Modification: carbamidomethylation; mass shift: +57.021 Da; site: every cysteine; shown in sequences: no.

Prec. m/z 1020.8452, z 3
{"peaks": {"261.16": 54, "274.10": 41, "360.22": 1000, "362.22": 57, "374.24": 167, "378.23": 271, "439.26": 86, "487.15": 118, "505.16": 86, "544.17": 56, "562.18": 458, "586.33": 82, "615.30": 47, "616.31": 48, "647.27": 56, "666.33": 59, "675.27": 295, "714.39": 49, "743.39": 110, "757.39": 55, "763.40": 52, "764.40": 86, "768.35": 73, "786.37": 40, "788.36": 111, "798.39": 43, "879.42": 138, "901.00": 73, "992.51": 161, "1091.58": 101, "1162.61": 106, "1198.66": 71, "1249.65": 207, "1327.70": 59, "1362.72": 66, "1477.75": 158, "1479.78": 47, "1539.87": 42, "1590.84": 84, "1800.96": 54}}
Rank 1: (+42.01)-MDSEGILLGMGNPLLDISAVIDQDFLNK (99%)
PTMs: acetylation on the N-terminus
Calculated mass: 3059.5195 Da
Cleavages seen: 16 of 27
Protein match: Adenosine kinase (Q5DKU6)
Precursor neutral mass: 3059.514 Da
Order taken from the database: M1-E4, L8-N12, P13-L14, Q23-F25, N27-K28
Peak identities: 562.18 [b5] | 675.27 [b6] | 1249.65 [y11] | 374.24 [y3] | 992.51 [y8] | 1477.75 [y13] | 879.42 [y7] | 487.15 [b4-H2O] | 788.36 [b7] | 1162.61 [y10] | 1091.58 [y9] | 764.40 [y6] | 505.16 [b4] | 439.26 [internal-PLLD] | 1590.84 [y14] | 901.00 [y16++] | 1362.72 [y12] | 647.27 [a6] | 544.17 [b5-H2O] | 261.16 [y2] | 1800.96 [y16] | 616.31 [y11-H2O++] | 274.10 [internal-SEG]

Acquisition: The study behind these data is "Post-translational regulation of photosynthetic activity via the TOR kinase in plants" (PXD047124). The biological source of the sample is Nicotiana benthamiana. Experimental condition: material: leaf. The peptides come from proteins digested with trypsin. MS/MS on Q Exactive, fragmentation by HCD.